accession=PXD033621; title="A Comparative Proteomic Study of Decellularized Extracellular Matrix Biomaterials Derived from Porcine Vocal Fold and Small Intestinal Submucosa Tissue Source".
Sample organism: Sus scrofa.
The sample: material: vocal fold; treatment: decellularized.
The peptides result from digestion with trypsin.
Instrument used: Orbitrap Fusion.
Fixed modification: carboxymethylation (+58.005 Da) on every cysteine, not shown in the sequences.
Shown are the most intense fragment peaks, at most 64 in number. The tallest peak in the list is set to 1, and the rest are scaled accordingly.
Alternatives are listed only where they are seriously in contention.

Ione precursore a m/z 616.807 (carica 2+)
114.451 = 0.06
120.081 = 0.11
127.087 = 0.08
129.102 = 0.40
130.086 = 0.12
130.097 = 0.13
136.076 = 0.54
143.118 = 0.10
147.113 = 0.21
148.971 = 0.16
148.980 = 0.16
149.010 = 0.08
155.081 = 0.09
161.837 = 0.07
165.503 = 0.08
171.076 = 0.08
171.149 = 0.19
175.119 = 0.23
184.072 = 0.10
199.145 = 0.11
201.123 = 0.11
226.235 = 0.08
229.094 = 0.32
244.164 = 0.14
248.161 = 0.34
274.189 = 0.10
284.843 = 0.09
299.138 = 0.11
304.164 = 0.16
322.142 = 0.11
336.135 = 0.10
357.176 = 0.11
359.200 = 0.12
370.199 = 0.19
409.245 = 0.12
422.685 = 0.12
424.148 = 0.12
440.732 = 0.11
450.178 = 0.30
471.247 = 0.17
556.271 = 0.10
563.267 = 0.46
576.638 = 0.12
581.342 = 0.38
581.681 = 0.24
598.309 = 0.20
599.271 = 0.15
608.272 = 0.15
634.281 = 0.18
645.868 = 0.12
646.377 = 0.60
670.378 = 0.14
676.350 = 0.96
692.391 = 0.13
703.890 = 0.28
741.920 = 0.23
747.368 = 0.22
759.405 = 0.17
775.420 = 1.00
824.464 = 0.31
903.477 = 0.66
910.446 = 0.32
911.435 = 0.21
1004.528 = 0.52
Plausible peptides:
- NNTQVLINCR: confident
Modified residues: only the fixed ones; Elemental formula: C49H85N17O18S; Theoretical neutral mass: 1231.5979 Da; Explained intensity: 33%; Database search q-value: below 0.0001; Protein's organism: Sus scrofa; Measured neutral mass: 1231.599 Da; Order not fixed by the main ion series: none
Fragment matches: {"175.119": "y1", "229.094": "b2", "336.135": "y2", "450.178": "y3", "563.267": "y4", "676.350": "y5", "775.420": "y6", "903.477": "y7", "1004.528": "y8"}